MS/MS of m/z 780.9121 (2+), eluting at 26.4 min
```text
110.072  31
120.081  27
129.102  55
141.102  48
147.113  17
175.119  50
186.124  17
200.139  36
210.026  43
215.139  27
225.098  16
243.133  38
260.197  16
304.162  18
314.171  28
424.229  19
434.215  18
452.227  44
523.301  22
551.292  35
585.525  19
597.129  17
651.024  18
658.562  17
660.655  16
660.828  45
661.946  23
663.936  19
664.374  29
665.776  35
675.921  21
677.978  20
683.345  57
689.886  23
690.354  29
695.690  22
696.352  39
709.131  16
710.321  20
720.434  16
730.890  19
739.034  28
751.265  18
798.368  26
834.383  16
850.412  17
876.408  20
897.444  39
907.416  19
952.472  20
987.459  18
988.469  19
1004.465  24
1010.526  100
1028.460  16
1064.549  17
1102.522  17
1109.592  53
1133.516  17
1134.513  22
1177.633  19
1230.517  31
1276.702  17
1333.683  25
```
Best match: [Carbamidomethyl]-GISHVIVDEIHER
Probability: 0.60
Competing matches: GISH[Carbamidomethyl]VIVDEIHER (0.10); other (0.30)
Marked peaks (best match): 175.119 y1, 304.162 y2, 683.345 y5, 798.368 y6, 897.444 y7, 1010.526 y8, 1109.592 y9, 1333.683 y11, 452.227 b4, 551.292 b5, 664.374 b6, 434.215 b4-H2O, 200.139 a2, 424.229 a4, 523.301 a5, 110.072 immonium H

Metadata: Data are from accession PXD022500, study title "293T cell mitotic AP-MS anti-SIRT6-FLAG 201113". The sample was sourced from Homo sapiens. Conditions of this sample: strain: HEK293T; material: cells; treatment: paclitaxel (mitotic arrest); time: mitosis; medium: DMEM with 10% fetal bovine serum; extract: anti-FLAG immunoprecipitation, in-gel digest. The protein sample was treated with trypsin for digestion. Instrument: Q Exactive HF (fragmentation by HCD).